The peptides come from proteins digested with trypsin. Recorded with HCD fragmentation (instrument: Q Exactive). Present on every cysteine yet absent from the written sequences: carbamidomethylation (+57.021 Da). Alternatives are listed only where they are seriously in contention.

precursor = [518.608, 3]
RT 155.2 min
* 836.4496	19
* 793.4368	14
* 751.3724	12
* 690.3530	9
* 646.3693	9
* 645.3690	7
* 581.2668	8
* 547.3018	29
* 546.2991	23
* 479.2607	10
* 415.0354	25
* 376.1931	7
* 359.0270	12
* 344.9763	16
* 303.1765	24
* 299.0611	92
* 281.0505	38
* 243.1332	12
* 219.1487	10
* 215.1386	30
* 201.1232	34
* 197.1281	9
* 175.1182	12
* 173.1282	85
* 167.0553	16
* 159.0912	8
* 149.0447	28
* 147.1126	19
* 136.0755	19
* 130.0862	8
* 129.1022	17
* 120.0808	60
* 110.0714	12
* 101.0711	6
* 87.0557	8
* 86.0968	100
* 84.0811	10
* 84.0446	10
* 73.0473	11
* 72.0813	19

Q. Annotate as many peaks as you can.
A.
y1+: 175.12
y2+: 303.18
y4+: 581.27
y6+: 751.37
y6++: 376.19
b4+: 479.26
b6+: 690.35
imm. V: 72.08
imm. E-H2O: 84.04
imm. L/I: 86.10
imm. N: 87.06
imm. Q: 101.07
imm. H: 110.07
imm. Y: 136.08

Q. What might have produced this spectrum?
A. HVIEPNLGLYDQR (99%)

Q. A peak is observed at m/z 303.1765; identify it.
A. m/z 303.1765: y2+, the last 2 residues (QR), charge 1+.

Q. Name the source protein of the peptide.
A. Carboxylesterase type B domain-containing protein (TRIADDRAFT_32085, B3SA33, Trichoplax adhaerens), residues 155 to 167.